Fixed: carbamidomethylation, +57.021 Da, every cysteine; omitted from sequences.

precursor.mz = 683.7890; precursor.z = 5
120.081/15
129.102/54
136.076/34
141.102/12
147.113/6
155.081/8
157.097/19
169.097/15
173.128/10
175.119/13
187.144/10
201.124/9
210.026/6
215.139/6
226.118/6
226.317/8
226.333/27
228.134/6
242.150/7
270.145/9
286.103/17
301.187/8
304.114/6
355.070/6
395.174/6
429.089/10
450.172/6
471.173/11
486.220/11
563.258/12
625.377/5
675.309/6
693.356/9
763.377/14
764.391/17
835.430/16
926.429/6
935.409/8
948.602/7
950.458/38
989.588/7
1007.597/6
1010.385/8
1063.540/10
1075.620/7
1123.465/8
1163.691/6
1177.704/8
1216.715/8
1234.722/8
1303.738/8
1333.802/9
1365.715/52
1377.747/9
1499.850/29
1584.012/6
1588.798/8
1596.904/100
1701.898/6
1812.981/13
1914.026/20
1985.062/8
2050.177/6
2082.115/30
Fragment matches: y1 +R (175.119); y8 (1075.620); y10 +LD (1303.738); y12 +PV (1499.850); y13 +P (1596.904); y15 +SE (1812.981); y16 +T (1914.026); y17 +A (1985.062); y18 +P (2082.115); b2 +GV (157.097); b3 +A (228.134); b7 (625.377); b10 +PLL (948.602); b12 +QS (1163.691); b13 +A (1234.722); b14 +V (1333.802); b13-H2O (1216.715); a2 (129.102); int PA-CO (141.102); int PA (169.097); int LQ (242.150); int PAT (270.145); int PATSE (486.220); F immonium (120.081)
ID: GVAGALRPLLQSAVPATSEPPVLDVKRPFLCR
Est. probability: 90%
Modified residues: only the fixed ones
Theoretical neutral mass: 3413.8969 Da
Precursor error: +3.4 ppm
Matched intensity: 48%
Cleavages seen: 15 of 31
Species: Rattus norvegicus
Observed mass: 3413.909 Da
Looks chimeric with: DSTLDAAEEIFR (2+), giving b3 (304.114); y5 (693.356); y6 (764.391); y7 (835.430); y8 (950.458); y9 (1063.540)

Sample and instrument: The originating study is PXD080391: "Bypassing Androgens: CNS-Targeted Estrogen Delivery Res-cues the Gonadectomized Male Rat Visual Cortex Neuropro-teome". The sample under study is from Rattus norvegicus. The study asks how androgen deprivation by orchiectomy changes the visual cortex proteome of male Brown Norway rats. It also tests whether brain-targeted estradiol delivery from DHED prodrug eye drops reverses these changes. The discovery comparison is intact (naive) versus orchiectomized rats, n=5 each; a second set compares orchiectomized rats given DHED or vehicle eye drops for 21 days. The sample: strain: Brown Norway; material: visual cortex. Proteins were digested with trypsin. The mass spectrometer was Orbitrap Exploris 480.